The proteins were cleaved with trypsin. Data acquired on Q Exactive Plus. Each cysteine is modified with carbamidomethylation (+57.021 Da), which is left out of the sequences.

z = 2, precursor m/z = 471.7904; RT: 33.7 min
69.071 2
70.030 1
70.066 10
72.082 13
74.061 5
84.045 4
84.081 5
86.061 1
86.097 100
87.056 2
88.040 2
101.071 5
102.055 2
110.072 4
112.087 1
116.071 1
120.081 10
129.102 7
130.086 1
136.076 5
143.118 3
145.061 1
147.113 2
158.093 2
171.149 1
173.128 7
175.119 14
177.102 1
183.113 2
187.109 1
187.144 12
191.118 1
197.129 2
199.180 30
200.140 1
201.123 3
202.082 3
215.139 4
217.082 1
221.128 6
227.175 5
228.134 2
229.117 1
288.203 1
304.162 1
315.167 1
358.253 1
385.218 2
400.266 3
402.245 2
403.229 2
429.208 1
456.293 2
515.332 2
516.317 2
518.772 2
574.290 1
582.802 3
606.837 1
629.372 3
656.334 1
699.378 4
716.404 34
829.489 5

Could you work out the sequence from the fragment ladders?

A precursor at m/z 471.7904 with charge 2+ means a neutral mass of 941.566 Da.

y series, read from the C-terminus, beginning at water plus a proton (19.018):
y1 175.119: +156.101 = R
y2 288.203: +113.084 = L/I
y3 402.245: +114.042 = N
y4 515.332: +113.087 = L/I
y5 629.372: +114.040 = N
y6 716.404: +87.032 = S
y7 829.489: +113.085 = L/I
From the end of the y ladder to the whole peptide (MH+): 113.08 = L/I

Answer: the peptide is IISNINLR, with calculated mass 941.566 Da. The masses do not tell L from I, so that choice is not read from the ladders.

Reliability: 99%
Identified fragments:
- y1 +R, 175.119
- y2 +L, 288.203
- y3 +N, 402.245
- y4 +I, 515.332
- y5 +N, 629.372
- y6 +S, 716.404
- y7 +I, 829.489
- b2 +II, 227.175
- y1-NH3, 158.093
- y3-NH3, 385.218
- y6-NH3, 699.378
- a2, 199.180
- int(IS-CO), 173.128
- int(IS-H2O), 183.113
- int(NI-CO), 200.140
- int(IS), 201.123
- int(SN), 202.082
- int(NI), 228.134
- int(ISN), 315.167
- int(SNIN), 429.208
- imm(L/I), 86.097
- imm(N), 87.056
- imm(R-NH3), 112.087